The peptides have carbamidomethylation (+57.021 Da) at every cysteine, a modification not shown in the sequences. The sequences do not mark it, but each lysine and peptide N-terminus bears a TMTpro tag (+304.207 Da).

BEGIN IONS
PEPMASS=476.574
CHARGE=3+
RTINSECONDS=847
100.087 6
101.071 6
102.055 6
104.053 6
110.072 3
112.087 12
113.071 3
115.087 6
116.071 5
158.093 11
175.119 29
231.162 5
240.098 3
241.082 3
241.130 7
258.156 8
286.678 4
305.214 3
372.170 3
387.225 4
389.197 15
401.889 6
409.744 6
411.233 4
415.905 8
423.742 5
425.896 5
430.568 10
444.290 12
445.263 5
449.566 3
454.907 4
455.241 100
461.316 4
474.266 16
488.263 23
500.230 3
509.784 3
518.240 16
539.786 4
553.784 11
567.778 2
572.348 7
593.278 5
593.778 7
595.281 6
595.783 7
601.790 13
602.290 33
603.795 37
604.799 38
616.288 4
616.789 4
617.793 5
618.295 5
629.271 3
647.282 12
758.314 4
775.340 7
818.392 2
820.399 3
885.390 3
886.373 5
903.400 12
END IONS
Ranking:
1. RQQEEMM(+15.99)R (80%)
2. RQQEEM(+15.99)MR (15%)
Protein: Non-POU domain-containing octamer-binding protein (NONO, Q15233) | Position in protein: 357-364
Peak annotations (best match):
101.071 imm Q
102.055 imm E
104.053 imm M
112.087 imm R-NH3
158.093 y1-NH3
175.119 y1
231.162 b1++
258.156 y2-CH4SO
286.678 b2-NH3++
305.214 intact tag
389.197 y3-CH4SO
423.742 b4++
455.241 p-CH4SO+++
461.316 b1
488.263 b5++
518.240 y4-CH4SO
553.784 b6++
572.348 b2-NH3
618.295 b7-H2O++
647.282 y5-CH4SO
775.340 y6-CH4SO
903.400 y7-CH4SO

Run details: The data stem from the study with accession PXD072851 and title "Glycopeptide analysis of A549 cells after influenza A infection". Host proteins cross-linked to influenza A haemagglutinin were knocked down by siRNA in A549 cells, and the effect on the host proteome and on haemagglutinin glycosylation after infection was measured. Full proteome and glycopeptide-enriched samples were TMT-labelled, pooled and pre-fractionated before LC-MS/MS; these runs are full-proteome fractions of one TMT set. Recorded for this sample: organism: Homo sapiens; influenza A virus; strain: A549; material: cells; fraction: F13. Proteolysis: trypsin. These are HCD spectra.